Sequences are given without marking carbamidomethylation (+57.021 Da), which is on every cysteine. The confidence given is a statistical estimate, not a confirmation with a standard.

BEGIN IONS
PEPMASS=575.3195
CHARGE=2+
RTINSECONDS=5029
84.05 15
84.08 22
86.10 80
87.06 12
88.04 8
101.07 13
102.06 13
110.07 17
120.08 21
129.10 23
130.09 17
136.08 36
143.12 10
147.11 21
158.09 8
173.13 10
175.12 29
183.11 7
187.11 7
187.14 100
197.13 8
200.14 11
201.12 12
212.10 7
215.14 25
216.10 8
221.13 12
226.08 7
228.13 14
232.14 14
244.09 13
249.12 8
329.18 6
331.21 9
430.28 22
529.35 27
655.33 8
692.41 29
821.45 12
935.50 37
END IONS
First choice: TLNEYVVVGR 99%
Mods: none
Formula: C51H84N14O16
Monoisotopic mass: 1148.6190 Da
Error: +4.8 ppm
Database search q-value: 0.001
Organism: Caenorhabditis elegans
Neutral mass: 1148.624 Da
Cleavage: one end was not made by the enzyme
Fragment matches: 84.05 = imm(E-H2O); 86.10 = imm(L/I); 87.06 = imm(N); 102.06 = imm(E); 136.08 = imm(Y); 158.09 = y1-NH3; 175.12 = y1; 187.14 = a2; 197.13 = b2-H2O; 200.14 = LN-CO internal; 215.14 = b2; 216.10 = NE-CO internal; 226.08 = NE-H2O internal; 228.13 = LN internal; 232.14 = y2; 244.09 = NE internal; 329.18 = b3; 331.21 = y3; 430.28 = y4; 529.35 = y5; 692.41 = y6; 821.45 = y7; 935.50 = y8

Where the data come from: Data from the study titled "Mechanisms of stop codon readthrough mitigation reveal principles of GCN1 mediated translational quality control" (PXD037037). The study covers Caenorhabditis elegans and Homo sapiens. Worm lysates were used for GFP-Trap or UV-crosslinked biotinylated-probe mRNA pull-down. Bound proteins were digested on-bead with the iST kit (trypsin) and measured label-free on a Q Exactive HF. The proteins were cleaved with trypsin. Setup: Q Exactive HF, HCD.